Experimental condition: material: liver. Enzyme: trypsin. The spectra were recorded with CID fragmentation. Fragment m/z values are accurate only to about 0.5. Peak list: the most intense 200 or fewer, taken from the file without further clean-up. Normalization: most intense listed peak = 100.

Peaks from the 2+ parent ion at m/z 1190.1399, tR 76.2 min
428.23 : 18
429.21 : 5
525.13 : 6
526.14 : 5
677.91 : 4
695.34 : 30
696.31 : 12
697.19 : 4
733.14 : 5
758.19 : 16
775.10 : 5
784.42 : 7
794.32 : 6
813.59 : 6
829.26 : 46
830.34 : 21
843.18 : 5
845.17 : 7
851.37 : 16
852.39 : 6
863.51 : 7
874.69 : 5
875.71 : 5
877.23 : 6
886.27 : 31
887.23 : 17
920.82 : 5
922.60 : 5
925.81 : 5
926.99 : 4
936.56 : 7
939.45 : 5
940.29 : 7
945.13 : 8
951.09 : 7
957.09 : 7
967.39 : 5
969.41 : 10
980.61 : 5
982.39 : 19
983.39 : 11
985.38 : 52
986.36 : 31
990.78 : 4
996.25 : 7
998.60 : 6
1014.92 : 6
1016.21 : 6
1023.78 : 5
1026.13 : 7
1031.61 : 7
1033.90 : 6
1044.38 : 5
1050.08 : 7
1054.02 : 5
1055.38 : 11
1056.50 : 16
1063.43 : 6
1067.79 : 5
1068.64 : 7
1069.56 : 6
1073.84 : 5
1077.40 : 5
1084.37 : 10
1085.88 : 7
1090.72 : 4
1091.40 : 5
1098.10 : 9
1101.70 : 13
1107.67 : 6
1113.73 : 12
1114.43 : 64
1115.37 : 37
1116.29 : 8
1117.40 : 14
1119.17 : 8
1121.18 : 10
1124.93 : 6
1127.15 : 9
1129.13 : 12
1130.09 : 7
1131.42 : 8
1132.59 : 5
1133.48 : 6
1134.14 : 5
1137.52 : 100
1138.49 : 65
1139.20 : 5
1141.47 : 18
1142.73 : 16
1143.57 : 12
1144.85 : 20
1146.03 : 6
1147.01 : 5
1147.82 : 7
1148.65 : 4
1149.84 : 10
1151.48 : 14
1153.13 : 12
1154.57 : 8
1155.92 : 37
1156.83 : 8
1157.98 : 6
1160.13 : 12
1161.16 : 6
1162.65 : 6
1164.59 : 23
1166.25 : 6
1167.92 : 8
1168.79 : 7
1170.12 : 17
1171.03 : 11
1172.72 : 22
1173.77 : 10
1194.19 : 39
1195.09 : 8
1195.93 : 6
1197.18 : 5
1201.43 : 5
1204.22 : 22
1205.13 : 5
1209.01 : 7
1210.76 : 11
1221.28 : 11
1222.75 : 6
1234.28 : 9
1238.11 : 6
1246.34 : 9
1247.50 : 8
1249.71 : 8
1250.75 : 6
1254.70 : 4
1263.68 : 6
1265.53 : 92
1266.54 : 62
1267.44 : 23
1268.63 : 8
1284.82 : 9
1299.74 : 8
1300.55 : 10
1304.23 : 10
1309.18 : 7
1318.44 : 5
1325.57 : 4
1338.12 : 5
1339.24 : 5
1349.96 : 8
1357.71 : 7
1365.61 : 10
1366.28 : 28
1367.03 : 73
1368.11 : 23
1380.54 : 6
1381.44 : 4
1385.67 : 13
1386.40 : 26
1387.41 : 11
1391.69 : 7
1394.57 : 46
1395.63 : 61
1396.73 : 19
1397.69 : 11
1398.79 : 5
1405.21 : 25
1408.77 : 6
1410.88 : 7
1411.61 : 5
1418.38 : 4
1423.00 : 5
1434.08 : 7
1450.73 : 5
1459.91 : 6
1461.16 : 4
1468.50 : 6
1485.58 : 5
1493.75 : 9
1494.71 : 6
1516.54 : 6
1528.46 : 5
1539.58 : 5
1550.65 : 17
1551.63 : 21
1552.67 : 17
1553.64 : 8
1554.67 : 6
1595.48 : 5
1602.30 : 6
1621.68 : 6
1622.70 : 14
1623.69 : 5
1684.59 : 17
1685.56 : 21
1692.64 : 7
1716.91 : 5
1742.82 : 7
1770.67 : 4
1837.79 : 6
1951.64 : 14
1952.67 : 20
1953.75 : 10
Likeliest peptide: [+57.0215]-IVSWSQAGVEPSVMGVGPIPAIK (0.75); another sequence or form (0.25)
Measured neutral mass: 2378.265 Da
Peak assignments:
- 428.23: y4
- 429.21: y4 13C
- 525.13: b4-H2O
- 695.34: y7
- 696.31: y7 13C
- 758.19: b6
- 794.32: y8
- 829.26: b7
- 830.34: b7 13C
- 851.37: y9
- 852.39: y9 13C
- 886.27: b8
- 887.23: b8 13C
- 967.39: b9-H2O
- 982.39: y10
- 983.39: y10 13C
- 985.38: b9
- 986.36: b9 13C
- 1055.38: y21++
- 1114.43: b10
- 1115.37: b10 13C
- 1151.48: y12-NH3
- 1265.53: y13
- 1266.54: y13 13C
- 1380.54: b13-NH3
- 1381.44: b13-NH3 13C
- 1394.57: y14
- 1493.75: y15
- 1494.71: y15 13C
- 1550.65: y16
- 1621.68: y17
- 1684.59: b16
- 1685.56: b16 13C